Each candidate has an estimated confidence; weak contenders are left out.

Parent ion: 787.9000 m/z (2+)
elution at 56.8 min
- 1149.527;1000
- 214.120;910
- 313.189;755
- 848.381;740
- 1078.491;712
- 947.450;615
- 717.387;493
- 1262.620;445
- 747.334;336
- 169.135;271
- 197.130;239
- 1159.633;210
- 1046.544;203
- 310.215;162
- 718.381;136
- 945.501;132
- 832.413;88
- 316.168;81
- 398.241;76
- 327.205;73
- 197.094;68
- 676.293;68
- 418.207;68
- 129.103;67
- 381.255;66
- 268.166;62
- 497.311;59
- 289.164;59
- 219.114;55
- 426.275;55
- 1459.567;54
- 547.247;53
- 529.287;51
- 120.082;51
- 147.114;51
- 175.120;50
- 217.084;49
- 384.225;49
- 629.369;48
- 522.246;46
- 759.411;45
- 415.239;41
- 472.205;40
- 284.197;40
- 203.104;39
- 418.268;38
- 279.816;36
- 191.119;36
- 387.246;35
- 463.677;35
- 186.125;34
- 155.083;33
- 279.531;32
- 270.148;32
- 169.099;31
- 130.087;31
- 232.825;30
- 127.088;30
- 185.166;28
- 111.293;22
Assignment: VNVIAMVTAEEEGGR, 99%
Formula: C65H111N19O24S; Calculated mass: 1573.7770 Da; Precursor mass error: +5.4 ppm; Protein match: Tyrosine-protein phosphatase non-receptor type 14 (PTPN14, Q15678); Protein positions: 1002-1016; Observed mass: 1573.785 Da; Order not fixed by the main ion series: V1-N2
What each peak is:
y11	1149.53
b2	214.12
b3	313.19
y8	848.38
y10	1078.49
y9	947.45
y12	1262.62
y7	747.33
internal NVIA	398.24
internal NVI	327.21
b2-NH3	197.09
y6	676.29
y4	418.21
b5	497.31
y3	289.16
b4	426.28
y5	547.25
y1	175.12
internal VIAM	415.24
internal VIA	284.20
a2	186.13

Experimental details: Biological source: Homo sapiens. Fragmentation = HCD.